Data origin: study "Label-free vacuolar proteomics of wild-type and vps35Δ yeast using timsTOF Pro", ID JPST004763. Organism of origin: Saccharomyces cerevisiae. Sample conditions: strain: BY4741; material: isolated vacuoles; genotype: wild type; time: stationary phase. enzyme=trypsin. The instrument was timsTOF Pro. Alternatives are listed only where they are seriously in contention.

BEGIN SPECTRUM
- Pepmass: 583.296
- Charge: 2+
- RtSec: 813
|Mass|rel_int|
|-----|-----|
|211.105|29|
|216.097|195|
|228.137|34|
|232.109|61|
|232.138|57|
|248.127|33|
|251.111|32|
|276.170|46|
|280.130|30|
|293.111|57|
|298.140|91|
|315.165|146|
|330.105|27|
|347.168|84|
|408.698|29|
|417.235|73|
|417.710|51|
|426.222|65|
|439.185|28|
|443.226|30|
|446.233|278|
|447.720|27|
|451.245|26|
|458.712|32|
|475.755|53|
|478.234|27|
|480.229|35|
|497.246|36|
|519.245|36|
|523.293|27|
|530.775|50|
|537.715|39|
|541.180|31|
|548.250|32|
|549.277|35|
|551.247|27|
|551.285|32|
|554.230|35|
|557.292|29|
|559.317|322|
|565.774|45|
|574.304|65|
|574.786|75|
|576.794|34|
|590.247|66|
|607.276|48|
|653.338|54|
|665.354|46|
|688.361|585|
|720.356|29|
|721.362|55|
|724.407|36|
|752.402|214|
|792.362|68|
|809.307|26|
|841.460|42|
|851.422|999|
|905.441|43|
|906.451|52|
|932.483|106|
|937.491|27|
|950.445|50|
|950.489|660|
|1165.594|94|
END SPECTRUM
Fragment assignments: {"232.138": "y2 +GR", "347.168": "y3 +D", "446.233": "y4 +V", "559.317": "y5 +I", "688.361": "y6 +E", "851.422": "y7 +Y", "426.222": "y7++", "950.489": "y8 +V", "475.755": "y8++", "216.097": "b2 +SQ", "315.165": "b3 +V", "478.234": "b4 +Y", "607.276": "b5 +E", "720.356": "b6 +I", "417.710": "y7-NH3++", "932.483": "y8-H2O", "530.775": "y9-H2O++", "298.140": "b3-NH3", "590.247": "b5-NH3", "574.786": "prec-NH3++", "293.111": "int(YE)"}
Top hit: SQVYEIVDGR (secure, 99%)
Elemental formula: C50H80N14O18
Theoretical neutral mass: 1164.5775 Da
Share of listed intensity explained: 68%
Species: Saccharomyces cerevisiae
Order not shown by the fragments: S1-Q2, G9-R10